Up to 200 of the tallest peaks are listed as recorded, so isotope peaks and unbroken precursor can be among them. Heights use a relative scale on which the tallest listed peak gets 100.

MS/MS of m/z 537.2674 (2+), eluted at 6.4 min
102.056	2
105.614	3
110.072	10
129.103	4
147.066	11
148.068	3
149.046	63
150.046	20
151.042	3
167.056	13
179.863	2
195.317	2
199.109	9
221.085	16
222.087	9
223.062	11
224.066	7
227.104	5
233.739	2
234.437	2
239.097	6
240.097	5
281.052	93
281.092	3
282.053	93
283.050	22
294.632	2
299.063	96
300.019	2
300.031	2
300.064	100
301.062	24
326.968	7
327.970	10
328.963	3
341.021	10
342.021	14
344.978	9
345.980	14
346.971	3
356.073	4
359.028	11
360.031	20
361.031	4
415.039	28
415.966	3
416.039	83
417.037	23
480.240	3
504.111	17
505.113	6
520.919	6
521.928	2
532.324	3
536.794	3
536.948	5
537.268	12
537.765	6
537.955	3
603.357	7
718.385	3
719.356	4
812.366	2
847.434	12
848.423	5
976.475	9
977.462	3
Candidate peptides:
  PEEDAQTRK, 85%
  another sequence or form, 15%
Modifications: none | Formula: C43H72N14O18 | Theoretical neutral mass: 1072.5149 Da | Intensity explained: 7% | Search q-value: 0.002 | Source protein: Mitochondrial outer membrane protein OM45 (OM45, P16547) | Residues: 95-103 | Observed mass: 1072.520 Da | Specificity: one end was not made by the enzyme | Order not shown by the fragments: Q6-K9
Annotation:
y4: 532.32
y5: 603.36
y6: 718.39
y7: 847.43
y8: 976.48
b2: 227.10
y1-H2O: 129.10
a2: 199.11
p^2: 537.27
immonium E: 102.06
p^2 iso1: 537.77

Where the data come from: Sample source (organism): Saccharomyces cerevisiae. Conditions of this sample: material: mitochondria; genotype: fmp40 deletion; method: Orbitrap Exploris 480, DDA positive mode. Peptides were produced with trypsin as the protease. Fragmentation by HCD.